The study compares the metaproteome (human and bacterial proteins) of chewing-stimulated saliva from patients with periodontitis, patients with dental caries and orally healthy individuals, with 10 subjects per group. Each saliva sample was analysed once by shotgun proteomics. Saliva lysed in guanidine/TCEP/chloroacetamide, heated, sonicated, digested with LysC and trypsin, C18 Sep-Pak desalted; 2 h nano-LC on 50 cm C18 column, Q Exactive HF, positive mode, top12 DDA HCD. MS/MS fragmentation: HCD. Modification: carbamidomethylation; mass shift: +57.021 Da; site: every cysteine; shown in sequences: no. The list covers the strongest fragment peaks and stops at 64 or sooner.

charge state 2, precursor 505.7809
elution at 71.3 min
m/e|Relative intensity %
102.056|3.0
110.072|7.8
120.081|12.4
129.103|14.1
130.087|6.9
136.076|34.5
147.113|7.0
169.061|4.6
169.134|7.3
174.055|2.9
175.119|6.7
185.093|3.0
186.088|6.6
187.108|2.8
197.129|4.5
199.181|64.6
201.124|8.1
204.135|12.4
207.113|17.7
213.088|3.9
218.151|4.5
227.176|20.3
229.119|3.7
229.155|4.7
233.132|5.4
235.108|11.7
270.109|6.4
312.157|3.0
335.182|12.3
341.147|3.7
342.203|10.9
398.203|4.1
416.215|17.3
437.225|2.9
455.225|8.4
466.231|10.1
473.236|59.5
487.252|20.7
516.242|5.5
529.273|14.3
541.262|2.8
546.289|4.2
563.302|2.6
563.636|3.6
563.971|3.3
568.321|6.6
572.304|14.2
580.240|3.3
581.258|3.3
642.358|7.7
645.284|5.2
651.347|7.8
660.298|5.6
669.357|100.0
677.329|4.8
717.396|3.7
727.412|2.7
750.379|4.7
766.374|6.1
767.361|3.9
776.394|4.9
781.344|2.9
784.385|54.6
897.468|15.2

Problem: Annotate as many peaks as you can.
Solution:
669.357 → y7
199.181 → a2
473.236 → y5
784.385 → y8
227.176 → b2
416.215 → y4
897.468 → y9
572.304 → y6
129.103 → y1-H2O
204.135 → y2
335.182 → y7^2
342.203 → b3
466.231 → internal PVGPD
455.225 → y5-H2O
201.124 → internal LD-CO
651.347 → y7-H2O
169.134 → internal PV-CO
147.113 → y1
130.087 → y1-NH3
270.109 → internal GPD
766.374 → y8-H2O
197.129 → internal PV
398.203 → y4-H2O
767.361 → y8-NH3
213.088 → internal DP
229.119 → internal LD
185.093 → internal DP-CO
312.157 → internal DPV
187.108 → y2-NH3

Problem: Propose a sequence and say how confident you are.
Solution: ILDPVGPDGK
Match confidence: confident
Competing matches: none found

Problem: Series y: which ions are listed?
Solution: y1, y2, y4, y5, y6, y7, y8 and y9.